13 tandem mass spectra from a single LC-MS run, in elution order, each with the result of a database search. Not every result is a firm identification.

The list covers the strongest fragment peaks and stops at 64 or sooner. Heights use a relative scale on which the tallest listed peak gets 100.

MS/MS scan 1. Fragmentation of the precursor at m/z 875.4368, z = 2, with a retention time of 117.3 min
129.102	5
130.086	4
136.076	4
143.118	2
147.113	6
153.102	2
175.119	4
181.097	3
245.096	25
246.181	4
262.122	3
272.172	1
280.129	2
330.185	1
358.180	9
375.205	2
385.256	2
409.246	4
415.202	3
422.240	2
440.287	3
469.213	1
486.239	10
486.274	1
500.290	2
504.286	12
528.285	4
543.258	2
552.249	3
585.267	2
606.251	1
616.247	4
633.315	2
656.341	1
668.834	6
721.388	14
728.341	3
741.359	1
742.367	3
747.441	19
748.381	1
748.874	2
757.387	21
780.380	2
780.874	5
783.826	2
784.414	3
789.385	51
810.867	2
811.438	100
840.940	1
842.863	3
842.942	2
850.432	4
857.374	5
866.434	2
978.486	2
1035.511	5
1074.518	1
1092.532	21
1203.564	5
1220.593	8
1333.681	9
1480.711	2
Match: GLPM[Oxidation]LQGGQEPNTYVK at M+2 (high, 99%)
Molecular formula: C76H122N20O25S | Monoisotopic mass: 1746.8611 Da | Share of listed intensity explained: 48% | Order not fixed by the main ion series: G1-L2, P11-T13
Fragment assignments:
- y1-H2O+, 129.102
- y1-NH3+, 130.086
- imm Y, 136.076
- a2+, 143.118
- y1+, 147.113
- b2-H2O+, 153.102
- y2+, 246.181
- internal LPM[Oxidation], 358.180
- y3+, 409.246
- b4+, 415.202
- internal PM[Oxidation]LQ, 486.239
- a5+, 500.290
- b5+, 528.285
- internal PM[Oxidation]LQG, 543.258
- b6+, 656.341
- y6+, 721.388
- y14-CH4SO++, 757.387
- y14-H2O++, 780.380
- y14-NH3++, 780.874
- y14++, 789.385
- y7+, 850.432
- y8+, 978.486
- y9+, 1035.511
- y10-H2O+, 1074.518
- y10+, 1092.532
- y11-NH3+, 1203.564
- y11+, 1220.593
- y12+, 1333.681
- y13+, 1480.711

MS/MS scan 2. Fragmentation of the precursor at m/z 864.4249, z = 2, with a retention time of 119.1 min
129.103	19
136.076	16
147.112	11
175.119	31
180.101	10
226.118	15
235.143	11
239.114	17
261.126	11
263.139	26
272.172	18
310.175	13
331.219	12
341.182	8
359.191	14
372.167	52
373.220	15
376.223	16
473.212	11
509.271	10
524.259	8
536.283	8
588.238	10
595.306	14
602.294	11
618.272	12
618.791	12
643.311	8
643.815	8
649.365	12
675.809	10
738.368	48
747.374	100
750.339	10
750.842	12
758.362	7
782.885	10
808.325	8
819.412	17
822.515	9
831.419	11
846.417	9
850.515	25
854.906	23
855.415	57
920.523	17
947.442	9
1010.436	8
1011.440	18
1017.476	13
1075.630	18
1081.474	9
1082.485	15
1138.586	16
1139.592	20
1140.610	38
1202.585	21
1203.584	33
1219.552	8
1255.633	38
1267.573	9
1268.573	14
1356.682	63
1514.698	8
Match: YAHTN[Deamidated]GYTGLLYTPR (high, 99%)
Molecular formula: C79H114N20O24 | Monoisotopic mass: 1726.8315 Da | Error: +2.2 ppm | Share of listed intensity explained: 49% | Order not fixed by the main ion series: G6-Y7, T8-L10
Fragment assignments:
- imm Y, 136.076
- y1+, 175.119
- internal HT, 239.114
- y2+, 272.172
- b3+, 372.167
- y3+, 373.220
- b4+, 473.212
- y4+, 536.283
- b5+, 588.238
- y5+, 649.365
- y13-H2O++, 738.368
- y13++, 747.374
- y14++, 782.885
- b7+, 808.325
- p-H2O++, 855.415
- y8+, 920.523
- y10+, 1140.610
- y11+, 1255.633
- y12+, 1356.682

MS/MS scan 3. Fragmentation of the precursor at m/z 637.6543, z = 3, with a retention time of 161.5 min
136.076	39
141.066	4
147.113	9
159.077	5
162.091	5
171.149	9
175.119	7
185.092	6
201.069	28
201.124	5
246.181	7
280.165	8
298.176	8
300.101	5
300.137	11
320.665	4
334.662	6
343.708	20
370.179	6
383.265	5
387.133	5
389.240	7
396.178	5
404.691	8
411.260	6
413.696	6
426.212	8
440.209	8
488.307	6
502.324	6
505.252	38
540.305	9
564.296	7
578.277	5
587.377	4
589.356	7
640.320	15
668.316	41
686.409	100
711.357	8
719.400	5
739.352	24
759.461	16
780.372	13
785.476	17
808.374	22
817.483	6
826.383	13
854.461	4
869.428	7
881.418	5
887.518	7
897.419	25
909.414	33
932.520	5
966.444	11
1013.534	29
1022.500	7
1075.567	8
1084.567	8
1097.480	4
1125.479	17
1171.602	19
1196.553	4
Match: RFSNYASAC[Nethylmaleimide]VPSLLEK at M+1 (high, 99%)
Molecular formula: C85H132N22O26S | Monoisotopic mass: 1908.9404 Da | Share of listed intensity explained: 71% | Order not fixed by the main ion series: R1-N4, L14-E15
Fragment assignments:
- imm Y, 136.076
- internal AS-H2O, 141.066
- y1+, 147.113
- internal AS, 159.077
- internal PS, 185.092
- internal SL, 201.124
- internal PSL-H2O, 280.165
- internal PSL, 298.176
- internal AC[Nethylmaleimide], 300.101
- b5++, 334.662
- y6++, 343.708
- b6++, 370.179
- internal SAC[Nethylmaleimide], 387.133
- y3+, 389.240
- b7-H2O++, 404.691
- internal PSLL, 411.260
- b7++, 413.696
- b8-H2O++, 440.209
- y4+, 502.324
- b4+, 505.252
- internal PSLLE, 540.305
- y5+, 589.356
- a5+, 640.320
- b5+, 668.316
- y6+, 686.409
- a6+, 711.357
- b6+, 739.352
- y7+, 785.476
- b7-H2O+, 808.374
- b7+, 826.383
- a8+, 869.428
- b8+, 897.419
- y8+, 1013.534
- y9+, 1084.567
- a9+, 1097.480
- b9+, 1125.479
- y10+, 1171.602

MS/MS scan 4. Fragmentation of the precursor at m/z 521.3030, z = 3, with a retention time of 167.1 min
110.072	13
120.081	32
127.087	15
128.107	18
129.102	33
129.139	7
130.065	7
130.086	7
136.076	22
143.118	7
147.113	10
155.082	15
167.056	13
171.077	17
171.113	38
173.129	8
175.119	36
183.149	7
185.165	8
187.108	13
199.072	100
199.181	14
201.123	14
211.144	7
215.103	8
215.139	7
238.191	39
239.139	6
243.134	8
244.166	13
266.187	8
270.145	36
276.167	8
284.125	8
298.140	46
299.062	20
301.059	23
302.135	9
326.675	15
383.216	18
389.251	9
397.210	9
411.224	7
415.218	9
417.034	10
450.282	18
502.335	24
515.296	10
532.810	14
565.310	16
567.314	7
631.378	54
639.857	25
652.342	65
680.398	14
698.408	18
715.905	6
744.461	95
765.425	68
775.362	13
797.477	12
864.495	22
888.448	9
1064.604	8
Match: [Acetyl]-IKDVSLVLSDFKR (medium, 80%)
Fragment assignments:
- imm F, 120.081
- a1+, 128.107
- y1+, 175.119
- b2-H2O+, 266.187
- internal DVS-H2O, 284.125
- internal DVS, 302.135
- y5++, 326.675
- y6++, 383.216
- internal DVSL, 415.218
- y3+, 450.282
- p-H2O+++, 515.296
- y9++, 532.810
- y4+, 565.310
- b5-H2O+, 567.314
- y11++, 639.857
- y5+, 652.342
- b6-H2O+, 680.398
- b6+, 698.408
- y6+, 765.425
- b7+, 797.477
- y7+, 864.495
- y9+, 1064.604

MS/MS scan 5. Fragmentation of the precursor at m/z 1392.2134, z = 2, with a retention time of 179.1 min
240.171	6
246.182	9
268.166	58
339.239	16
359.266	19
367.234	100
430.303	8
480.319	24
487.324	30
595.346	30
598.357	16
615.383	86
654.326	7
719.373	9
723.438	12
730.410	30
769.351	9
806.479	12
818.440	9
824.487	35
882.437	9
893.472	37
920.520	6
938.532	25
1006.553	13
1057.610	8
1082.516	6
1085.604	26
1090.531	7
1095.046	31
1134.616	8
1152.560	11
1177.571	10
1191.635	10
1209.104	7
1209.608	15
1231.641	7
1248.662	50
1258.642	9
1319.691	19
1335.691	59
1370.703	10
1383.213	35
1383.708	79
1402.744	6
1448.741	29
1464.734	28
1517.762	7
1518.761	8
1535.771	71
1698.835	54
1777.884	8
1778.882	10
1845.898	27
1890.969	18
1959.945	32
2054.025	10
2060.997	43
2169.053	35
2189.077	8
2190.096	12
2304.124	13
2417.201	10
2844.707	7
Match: [Delta:H(2)C(2)]-AGIVLDKTNFYAESGGQIYDQGALVK (fairly high, 90%)
Monoisotopic mass: 2782.4178 Da | Error: -2.0 ppm | Share of listed intensity explained: 95% | Order not fixed by the main ion series: A1-I3, V25-K26
Fragment assignments:
- a3+, 240.171
- y2+, 246.182
- b3+, 268.166
- a4+, 339.239
- y3+, 359.266
- b4+, 367.234
- y4+, 430.303
- b5+, 480.319
- y5+, 487.324
- b6+, 595.346
- y6-NH3+, 598.357
- y6+, 615.383
- b7+, 723.438
- y7+, 730.410
- b8-H2O+, 806.479
- b8+, 824.487
- y8+, 893.472
- b9-H2O+, 920.520
- b9+, 938.532
- y9+, 1006.553
- a10+, 1057.610
- b10+, 1085.604
- y20++, 1095.046
- y10+, 1134.616
- y21++, 1152.560
- b22++, 1177.571
- y11+, 1191.635
- y22++, 1209.104
- y22++ 13C, 1209.608
- b11-NH3+, 1231.641
- b11+, 1248.662
- y23++, 1258.642
- b12+, 1319.691
- y13+, 1335.691
- p-H2O++, 1383.213
- p-NH3++, 1383.708
- b13+, 1448.741
- y14+, 1464.734
- b14-H2O+, 1517.762
- b14-NH3+, 1518.761
- b14+, 1535.771
- y16+, 1698.835
- b17+, 1777.884
- b17+ 13C, 1778.882
- y17+, 1845.898
- b18+, 1890.969
- y18+, 1959.945
- b19+, 2054.025
- y19+, 2060.997
- b20+, 2169.053
- y20+, 2189.077
- y20+ 13C, 2190.096
- y21+, 2304.124
- y22+, 2417.201

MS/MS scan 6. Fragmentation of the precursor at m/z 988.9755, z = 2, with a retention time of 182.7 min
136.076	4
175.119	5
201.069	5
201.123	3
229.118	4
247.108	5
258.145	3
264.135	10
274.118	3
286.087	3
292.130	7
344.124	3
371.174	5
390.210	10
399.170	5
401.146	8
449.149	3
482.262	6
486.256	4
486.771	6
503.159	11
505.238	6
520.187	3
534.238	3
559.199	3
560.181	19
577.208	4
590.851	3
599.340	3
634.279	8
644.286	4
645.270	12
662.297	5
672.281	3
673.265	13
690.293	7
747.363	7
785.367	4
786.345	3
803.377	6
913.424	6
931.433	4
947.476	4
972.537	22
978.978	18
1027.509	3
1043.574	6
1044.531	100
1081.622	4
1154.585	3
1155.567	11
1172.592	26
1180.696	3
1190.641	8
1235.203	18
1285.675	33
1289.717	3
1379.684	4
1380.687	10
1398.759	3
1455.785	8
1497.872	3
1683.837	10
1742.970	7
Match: QYC[Nethylmaleimide]GILQPSLIEDTNR at M+2 (fairly high, 90%)
Molecular formula: C85H135N23O29S | Monoisotopic mass: 1973.9517 Da | Share of listed intensity explained: 71% | Order not fixed by the main ion series: Q1-Y2, S9-L10, T14-N15
Fragment assignments:
- imm Y, 136.076
- y1+, 175.119
- internal SL, 201.123
- a2+, 264.135
- b2-H2O+, 274.118
- internal C[Nethylmaleimide]G, 286.087
- b2+, 292.130
- y3+, 390.210
- internal C[Nethylmaleimide]GI, 399.170
- internal YC[Nethylmaleimide]G, 449.149
- b3-NH3+, 503.159
- y4+, 505.238
- b3+, 520.187
- b4-H2O+, 559.199
- b4-NH3+, 560.181
- b4+, 577.208
- y5+, 634.279
- a5+, 662.297
- b5-H2O+, 672.281
- b5-NH3+, 673.265
- b5+, 690.293
- y6+, 747.363
- b6-H2O+, 785.367
- b6-NH3+, 786.345
- b6+, 803.377
- b7-H2O+, 913.424
- b7+, 931.433
- y8+, 947.476
- p-H2O++, 978.978
- y9-NH3+, 1027.509
- y9+, 1044.531
- y10-H2O+, 1154.585
- y10-NH3+, 1155.567
- y10+, 1172.592
- y11+, 1285.675
- y12+, 1398.759
- y13+, 1455.785
- y14+, 1683.837

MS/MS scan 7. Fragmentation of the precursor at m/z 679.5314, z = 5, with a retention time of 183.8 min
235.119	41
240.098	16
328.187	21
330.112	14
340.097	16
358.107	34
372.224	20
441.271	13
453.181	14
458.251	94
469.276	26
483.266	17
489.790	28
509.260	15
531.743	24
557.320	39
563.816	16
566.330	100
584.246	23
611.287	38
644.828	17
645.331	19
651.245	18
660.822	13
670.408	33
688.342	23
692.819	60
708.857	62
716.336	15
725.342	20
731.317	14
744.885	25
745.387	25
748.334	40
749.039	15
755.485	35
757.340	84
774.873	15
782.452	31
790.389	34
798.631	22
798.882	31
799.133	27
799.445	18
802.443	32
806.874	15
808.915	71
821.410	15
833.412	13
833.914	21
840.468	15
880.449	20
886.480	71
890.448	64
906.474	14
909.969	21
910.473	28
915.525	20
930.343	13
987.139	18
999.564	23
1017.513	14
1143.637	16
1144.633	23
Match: SIPHFSDFPPHLIQYVEYGM[Oxidation]HGQEPPPQK at M+2 (fairly high, 90%)
Molecular formula: C157H223N39O44S | Monoisotopic mass: 3390.6132 Da | Share of listed intensity explained: 40% | Order not fixed by the main ion series: S1-L12, G19-M20, G22-E24, P27-K29
Fragment assignments:
- y3+, 372.224
- y4+, 469.276
- y9++, 509.260
- y5+, 566.330
- internal PHFSD, 584.246
- y11++, 611.287
- y12-CH4SO++, 660.822
- b12++, 688.342
- y12++, 692.819
- y13-CH4SO++, 725.342
- internal PHFSDF, 731.317
- b13++, 744.885
- b13++ 13C, 745.387
- y13-H2O++, 748.334
- y13++, 757.340
- y14-CH4SO++, 774.873
- y14++, 806.874
- b14++, 808.915
- y8+, 880.449
- b15++, 890.448
- y9+, 1017.513

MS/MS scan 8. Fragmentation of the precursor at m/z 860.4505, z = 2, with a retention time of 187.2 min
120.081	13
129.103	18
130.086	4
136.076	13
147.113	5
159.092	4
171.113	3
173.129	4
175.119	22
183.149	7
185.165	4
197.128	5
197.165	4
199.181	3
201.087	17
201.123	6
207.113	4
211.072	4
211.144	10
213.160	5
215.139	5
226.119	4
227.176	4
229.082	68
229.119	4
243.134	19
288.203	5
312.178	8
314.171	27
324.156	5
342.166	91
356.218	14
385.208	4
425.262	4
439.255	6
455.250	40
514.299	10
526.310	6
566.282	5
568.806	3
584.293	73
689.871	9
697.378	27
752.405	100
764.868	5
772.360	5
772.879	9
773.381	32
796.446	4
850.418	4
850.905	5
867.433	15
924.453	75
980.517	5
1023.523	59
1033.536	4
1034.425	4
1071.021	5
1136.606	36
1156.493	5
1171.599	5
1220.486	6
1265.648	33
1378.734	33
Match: [Acetyl]-DAILEIVGDPETLHR (medium, 80%)
Fragment assignments:
- y1+, 175.119
- internal IV-CO, 185.165
- internal TL-H2O, 197.128
- internal IL-CO, 199.181
- a2+, 201.087
- b2-H2O+, 211.072
- internal IV, 213.160
- internal TL, 215.139
- internal IL, 227.176
- b2+, 229.082
- internal LE, 243.134
- y2+, 312.178
- a3+, 314.171
- b3-H2O+, 324.156
- b3+, 342.166
- internal ILE, 356.218
- internal IVGD, 385.208
- y3+, 425.262
- b4+, 455.250
- y4+, 526.310
- b5-H2O+, 566.282
- y10++, 568.806
- b5+, 584.293
- y12++, 689.871
- b6+, 697.378
- y6+, 752.405
- b7+, 796.446
- y7+, 867.433
- y8+, 924.453
- y9+, 1023.523
- y10+, 1136.606
- y11+, 1265.648
- y12+, 1378.734

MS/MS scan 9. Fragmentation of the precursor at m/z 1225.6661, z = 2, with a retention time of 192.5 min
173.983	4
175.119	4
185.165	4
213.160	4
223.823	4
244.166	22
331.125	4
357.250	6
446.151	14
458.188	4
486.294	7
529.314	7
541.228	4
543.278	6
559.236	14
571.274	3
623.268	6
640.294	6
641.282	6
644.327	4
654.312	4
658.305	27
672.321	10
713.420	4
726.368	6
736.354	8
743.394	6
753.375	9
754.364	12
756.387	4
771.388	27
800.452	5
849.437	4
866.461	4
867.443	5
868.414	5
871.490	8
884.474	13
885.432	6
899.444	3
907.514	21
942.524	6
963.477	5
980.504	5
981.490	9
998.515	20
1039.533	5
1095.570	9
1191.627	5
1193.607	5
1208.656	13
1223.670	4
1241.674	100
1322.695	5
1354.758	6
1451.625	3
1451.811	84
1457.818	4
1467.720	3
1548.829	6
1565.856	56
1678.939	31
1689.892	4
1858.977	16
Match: VITNDDIINPIPTTAASNIELPK at M+1 (high, 99%)
Molecular formula: C108H181N27O37 | Monoisotopic mass: 2448.3112 Da | Share of listed intensity explained: 77% | Order not fixed by the main ion series: V1-I2, T3-D5, P12-T14, N18-I19, P22-K23
Fragment assignments:
- a2+, 185.165
- b2+, 213.160
- y2+, 244.166
- internal TND, 331.125
- y3+, 357.250
- internal TNDD, 446.151
- internal NDDI, 458.188
- y4+, 486.294
- b5+, 543.278
- b6-H2O+, 640.294
- b6-NH3+, 641.282
- b6+, 658.305
- y6+, 713.420
- a7+, 743.394
- b7-H2O+, 753.375
- b7-NH3+, 754.364
- b7+, 771.388
- y7+, 800.452
- b8-H2O+, 866.461
- b8-NH3+, 867.443
- y8+, 871.490
- b8+, 884.474
- y9+, 942.524
- b9-H2O+, 980.504
- b9-NH3+, 981.490
- b9+, 998.515
- b10+, 1095.570
- b11-NH3+, 1191.627
- b11+, 1208.656
- y12-H2O+, 1223.670
- y12+, 1241.674
- y13+, 1354.758
- y14+, 1451.811
- y15-NH3+, 1548.829
- y15+, 1565.856
- y16+, 1678.939

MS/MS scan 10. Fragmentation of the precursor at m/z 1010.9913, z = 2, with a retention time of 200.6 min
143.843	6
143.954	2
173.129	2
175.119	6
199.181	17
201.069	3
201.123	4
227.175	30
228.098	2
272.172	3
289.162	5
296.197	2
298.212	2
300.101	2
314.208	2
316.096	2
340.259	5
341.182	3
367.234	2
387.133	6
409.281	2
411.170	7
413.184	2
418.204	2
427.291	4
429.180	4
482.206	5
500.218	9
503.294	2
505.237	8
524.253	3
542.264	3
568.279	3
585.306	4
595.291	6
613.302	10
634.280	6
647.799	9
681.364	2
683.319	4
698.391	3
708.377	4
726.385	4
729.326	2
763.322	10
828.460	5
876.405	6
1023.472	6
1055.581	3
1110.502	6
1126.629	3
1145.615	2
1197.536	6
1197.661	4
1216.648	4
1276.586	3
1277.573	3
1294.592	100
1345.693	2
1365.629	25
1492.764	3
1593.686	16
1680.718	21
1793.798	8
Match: LLLSC[Nethylmaleimide]APSSFIEESENR at M+1 (high, 99%)
Molecular formula: C87H138N22O31S | Monoisotopic mass: 2018.9619 Da | Share of listed intensity explained: 81% | Order not fixed by the main ion series: none
Fragment assignments:
- internal LS-CO, 173.129
- y1+, 175.119
- a2+, 199.181
- internal LS, 201.123
- b2+, 227.175
- y2+, 289.162
- internal LLS-H2O, 296.197
- internal C[Nethylmaleimide]A, 300.101
- internal LLS, 314.208
- internal SC[Nethylmaleimide], 316.096
- b3+, 340.259
- internal SC[Nethylmaleimide]A, 387.133
- b4-H2O+, 409.281
- internal LSC[Nethylmaleimide]-H2O, 411.170
- y3+, 418.204
- b4+, 427.291
- internal LSC[Nethylmaleimide], 429.180
- internal LSC[Nethylmaleimide]A, 500.218
- y4+, 505.237
- internal LLSC[Nethylmaleimide], 542.264
- y5+, 634.280
- y11++, 647.799
- y12++, 683.319
- a6+, 698.391
- b6-H2O+, 708.377
- b6+, 726.385
- y6+, 763.322
- y7+, 876.405
- y8+, 1023.472
- y9+, 1110.502
- y10+, 1197.536
- y11-H2O+, 1276.586
- y11-NH3+, 1277.573
- y11+, 1294.592
- y12+, 1365.629
- y13+, 1593.686
- y14+, 1680.718
- y15+, 1793.798

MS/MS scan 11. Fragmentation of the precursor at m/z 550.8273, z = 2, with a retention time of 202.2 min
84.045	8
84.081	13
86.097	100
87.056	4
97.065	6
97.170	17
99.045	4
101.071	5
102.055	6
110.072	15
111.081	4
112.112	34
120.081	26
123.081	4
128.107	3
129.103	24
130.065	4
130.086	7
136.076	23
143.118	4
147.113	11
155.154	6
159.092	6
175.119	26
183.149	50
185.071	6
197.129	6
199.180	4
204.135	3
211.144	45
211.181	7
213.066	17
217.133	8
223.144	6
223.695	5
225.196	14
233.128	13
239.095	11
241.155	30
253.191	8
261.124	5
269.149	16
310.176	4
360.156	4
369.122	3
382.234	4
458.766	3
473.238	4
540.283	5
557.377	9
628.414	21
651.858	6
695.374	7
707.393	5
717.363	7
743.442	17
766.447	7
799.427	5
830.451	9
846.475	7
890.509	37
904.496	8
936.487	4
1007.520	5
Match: [Delta:H(2)C(2)]-LAFDAGVLIR (medium, 80%)
Fragment assignments:
- imm L/I, 86.097
- a1+, 112.112
- imm F, 120.081
- y1+, 175.119
- a2+, 183.149
- b2+, 211.144
- b4+, 473.238
- y5+, 557.377
- y6+, 628.414
- y7+, 743.442
- y8+, 890.509

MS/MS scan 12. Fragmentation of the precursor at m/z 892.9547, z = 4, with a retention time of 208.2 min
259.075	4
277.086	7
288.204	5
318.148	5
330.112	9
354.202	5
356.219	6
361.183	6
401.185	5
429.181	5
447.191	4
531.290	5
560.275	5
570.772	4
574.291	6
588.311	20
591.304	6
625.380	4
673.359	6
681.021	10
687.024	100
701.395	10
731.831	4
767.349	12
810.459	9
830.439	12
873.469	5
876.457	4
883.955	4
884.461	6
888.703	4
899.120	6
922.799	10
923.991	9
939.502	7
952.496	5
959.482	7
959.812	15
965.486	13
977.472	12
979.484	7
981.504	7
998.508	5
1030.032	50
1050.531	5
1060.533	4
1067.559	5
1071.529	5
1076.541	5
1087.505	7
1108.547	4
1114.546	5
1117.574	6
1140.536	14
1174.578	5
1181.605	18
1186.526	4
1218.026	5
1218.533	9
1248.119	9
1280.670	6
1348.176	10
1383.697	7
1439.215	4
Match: ILEM[Oxidation]AVQASLFDLSEHGSQTLVNQENASHILR at M+2 (high, 99%)
Molecular formula: C153H248N44O52S | Monoisotopic mass: 3565.7835 Da | Share of listed intensity explained: 33% | Order not fixed by the main ion series: I1-E3, M4-A5, D12-L13, S14-E15, G17-L21, N26-A27, S28-I30, L31-R32
Fragment assignments:
- y2+, 288.204
- internal M[Oxidation]AV, 318.148
- b3+, 356.219
- internal EM[Oxidation]AV, 447.191
- b5+, 574.291
- y10++, 591.304
- y5+, 625.380
- b6+, 673.359
- y7+, 810.459
- p-CH4SO++++, 876.457
- y16++, 883.955
- y16++ 13C, 884.461
- y24+++, 899.120
- y25+++, 922.799
- y8+, 939.502
- y17++, 952.496
- b9+, 959.482
- y26+++, 965.486
- y27+++, 998.508
- y9-NH3+, 1050.531
- y19++, 1060.533
- y9+, 1067.559
- y21++, 1174.578
- y10+, 1181.605
- y22++, 1248.119
- y11+, 1280.670
- y24++, 1348.176
- y25++, 1383.697
- y26-NH3++, 1439.215

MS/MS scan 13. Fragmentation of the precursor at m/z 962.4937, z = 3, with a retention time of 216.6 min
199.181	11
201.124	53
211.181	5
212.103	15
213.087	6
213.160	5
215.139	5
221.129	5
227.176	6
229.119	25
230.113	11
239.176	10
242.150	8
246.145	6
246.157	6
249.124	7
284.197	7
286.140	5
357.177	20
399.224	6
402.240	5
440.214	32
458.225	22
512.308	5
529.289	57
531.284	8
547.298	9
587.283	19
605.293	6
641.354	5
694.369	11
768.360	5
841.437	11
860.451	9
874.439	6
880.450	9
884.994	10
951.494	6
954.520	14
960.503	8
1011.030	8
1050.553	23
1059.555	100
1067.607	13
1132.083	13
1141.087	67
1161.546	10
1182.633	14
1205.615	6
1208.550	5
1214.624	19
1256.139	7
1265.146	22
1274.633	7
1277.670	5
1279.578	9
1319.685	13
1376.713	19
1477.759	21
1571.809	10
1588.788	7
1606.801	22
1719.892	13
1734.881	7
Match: DLQTFYPTSLLETGHDILFFW[Oxidation]VAR (low, 40%)
Fragment assignments:
- internal LL-CO, 199.181
- a2+, 201.124
- internal QT-H2O, 212.103
- internal TF-CO, 221.129
- internal LL, 227.176
- b2+, 229.119
- internal QT, 230.113
- internal LQ, 242.150
- y2+, 246.157
- internal TF, 249.124
- internal PTS, 286.140
- b3+, 357.177
- internal PTSL, 399.224
- b4-H2O+, 440.214
- b4+, 458.225
- internal PTSLL, 512.308
- y4-H2O+, 529.289
- y4+, 547.298
- b5-H2O+, 587.283
- b5+, 605.293
- internal PTSLLE, 641.354
- y5+, 694.369
- b6+, 768.360
- y6+, 841.437
- y14++, 860.451
- y16-H2O++, 951.494
- y7+, 954.520
- y16++, 960.503
- y17++, 1011.030
- y18-H2O++, 1050.553
- y18++, 1059.555
- y8+, 1067.607
- y19-H2O++, 1132.083
- y19++, 1141.087
- y9+, 1182.633
- y20-H2O++, 1205.615
- y20++, 1214.624
- y21-H2O++, 1256.139
- y21++, 1265.146
- y10+, 1319.685
- y11+, 1376.713
- y12+, 1477.759
- y13-H2O+, 1588.788
- y13+, 1606.801
- y14+, 1719.892

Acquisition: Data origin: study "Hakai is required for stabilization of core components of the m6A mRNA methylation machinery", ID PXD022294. This sample is of Drosophila melanogaster origin. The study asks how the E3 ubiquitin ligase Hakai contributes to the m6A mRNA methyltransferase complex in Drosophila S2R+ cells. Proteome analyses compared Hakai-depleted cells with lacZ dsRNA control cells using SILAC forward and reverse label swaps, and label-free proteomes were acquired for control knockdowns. The sample: strain: S2R+; material: cells; genotype: control knockdown (lacZ dsRNA). The enzyme used for digestion was trypsin. Fragmentation: HCD; instrument: Q Exactive Plus.